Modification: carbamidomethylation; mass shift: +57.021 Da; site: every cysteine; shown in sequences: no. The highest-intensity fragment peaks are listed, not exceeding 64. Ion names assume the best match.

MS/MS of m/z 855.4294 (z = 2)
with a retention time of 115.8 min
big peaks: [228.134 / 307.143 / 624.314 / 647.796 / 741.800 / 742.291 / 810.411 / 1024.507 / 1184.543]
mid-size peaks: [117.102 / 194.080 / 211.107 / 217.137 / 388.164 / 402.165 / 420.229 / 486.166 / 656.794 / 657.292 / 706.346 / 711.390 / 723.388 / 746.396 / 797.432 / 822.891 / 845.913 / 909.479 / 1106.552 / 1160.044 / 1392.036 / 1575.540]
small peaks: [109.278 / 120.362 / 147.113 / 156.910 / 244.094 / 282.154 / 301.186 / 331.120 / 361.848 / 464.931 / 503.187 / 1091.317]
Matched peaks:
m/z 147.113: y_1
m/z 228.134: int. VQ
m/z 307.143: y_2
m/z 388.164: int. VQC
m/z 420.229: y_3
m/z 624.314: y_5
m/z 647.796: y_11-H2O^2
m/z 656.794: y_11^2
m/z 657.292: y_11^2+i
m/z 706.346: y_12^2
m/z 723.388: y_6
m/z 810.411: y_7
m/z 909.479: y_8
m/z 1024.507: y_9
m/z 1184.543: y_10
Best match: (+42.01)-QKVQCDVSVGFICK
Confidence: 90%
Modifications: acetylation on the N-terminus
Elemental formula: C73H120N20O23S2
Theoretical neutral mass: 1708.8277 Da
Share of listed intensity explained: 58%
From protein: Mucin-2 (MUC2, Q02817)
Species: Homo sapiens
Precursor neutral mass: 1708.844 Da

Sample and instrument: Sample origin: Homo sapiens. The sample: material: colorectal tissue, microdissected cells (FFPE); clinical group: normal mucosa. Precursor fragmentation: HCD.